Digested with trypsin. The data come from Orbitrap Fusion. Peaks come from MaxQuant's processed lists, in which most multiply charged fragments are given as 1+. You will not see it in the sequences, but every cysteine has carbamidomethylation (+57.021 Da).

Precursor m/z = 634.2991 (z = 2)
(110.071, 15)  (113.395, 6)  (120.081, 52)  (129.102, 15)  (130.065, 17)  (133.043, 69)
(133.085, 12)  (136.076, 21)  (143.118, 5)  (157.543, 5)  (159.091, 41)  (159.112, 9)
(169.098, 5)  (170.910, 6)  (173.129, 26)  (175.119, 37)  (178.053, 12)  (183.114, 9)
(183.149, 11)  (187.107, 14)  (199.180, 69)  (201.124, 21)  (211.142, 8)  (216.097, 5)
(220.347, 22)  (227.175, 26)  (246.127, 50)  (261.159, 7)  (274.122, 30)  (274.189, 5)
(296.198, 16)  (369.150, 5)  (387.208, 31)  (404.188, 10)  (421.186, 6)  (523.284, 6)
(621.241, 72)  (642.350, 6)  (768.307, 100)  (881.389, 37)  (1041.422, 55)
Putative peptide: LLCLFGCGGDR, probability 99%
Modifications: only the fixed ones | Molecular formula: C53H86N16O16S2 | Theoretical neutral mass: 1266.5849 Da | Precursor mass error: -1.0 ppm | Bond coverage: 6 of 10 | Precursor neutral mass: 1266.584 Da | Order taken from the database: G6-C7, G8-D10
Peak assignments:
120.08	F immonium
133.04	C(cam) immonium
175.12	y1
199.18	a2
227.18	b2
246.13	int LC-CO
261.16	int LF
274.12	int LC
387.21	b3
404.19	y4
621.24	y6
768.31	y7
881.39	y8
1041.42	y9